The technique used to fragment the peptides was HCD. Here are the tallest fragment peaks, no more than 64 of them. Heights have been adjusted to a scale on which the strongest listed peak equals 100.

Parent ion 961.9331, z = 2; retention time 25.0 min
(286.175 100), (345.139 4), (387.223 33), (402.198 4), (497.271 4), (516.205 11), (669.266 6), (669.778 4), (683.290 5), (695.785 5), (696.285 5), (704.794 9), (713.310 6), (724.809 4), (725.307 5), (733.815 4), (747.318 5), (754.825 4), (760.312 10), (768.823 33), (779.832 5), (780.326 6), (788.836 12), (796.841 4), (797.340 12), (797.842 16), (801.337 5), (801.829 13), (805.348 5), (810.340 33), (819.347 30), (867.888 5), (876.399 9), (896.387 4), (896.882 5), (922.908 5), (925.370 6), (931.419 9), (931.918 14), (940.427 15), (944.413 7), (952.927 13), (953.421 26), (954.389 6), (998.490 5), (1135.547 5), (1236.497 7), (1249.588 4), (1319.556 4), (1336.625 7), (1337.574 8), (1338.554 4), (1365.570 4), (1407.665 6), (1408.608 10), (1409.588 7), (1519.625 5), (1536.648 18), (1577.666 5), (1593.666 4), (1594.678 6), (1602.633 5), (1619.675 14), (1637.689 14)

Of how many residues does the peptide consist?
Residue count: 18.

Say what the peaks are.
286.18 -> y3 +PGI | 387.22 -> y4 +T | 998.49 -> y10 | 1135.55 -> y11 +H | 1249.59 -> y12 +N | 1336.63 -> y13 +S | 1407.67 -> y14 +A | 876.40 -> y17++ +SQE | 516.21 -> b4 | 925.37 -> b8 | 1236.50 -> b11 +SSH | 704.79 -> b13++ +TA | 1536.65 -> b14 +Q | 768.82 -> b14++ | 1637.69 -> b15 +T | 819.35 -> b15++ | 896.39 -> b17++ +PG | 497.27 -> y5-H2O | 695.79 -> b13-H2O++ | 696.29 -> b13-NH3++ | 1519.63 -> b14-NH3 | 760.31 -> b14-NH3++ | 1619.68 -> b15-H2O | 810.34 -> b15-H2O++ | 952.93 -> p-H2O++ | 953.42 -> p-NH3++ | 345.14 -> internal SQE | 402.20 -> internal TAQT | 896.88 -> b17++ isotope

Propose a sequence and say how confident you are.
(+43.01)-QSQEASNHSSHTAQTPGI, probability 99%

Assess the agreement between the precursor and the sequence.
Since the calculated m/z is 961.9330, the error works out to +0.1 ppm.

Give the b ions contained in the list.
b4, b8, b11, b13, b14, b15 and b17.

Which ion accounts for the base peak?
m/z 286.175: y3, the last 3 residues (PGI), charge 1+.

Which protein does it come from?
Large ribosomal subunit protein bL17m (MRPL17, Q9NRX2), residues 158 to 175.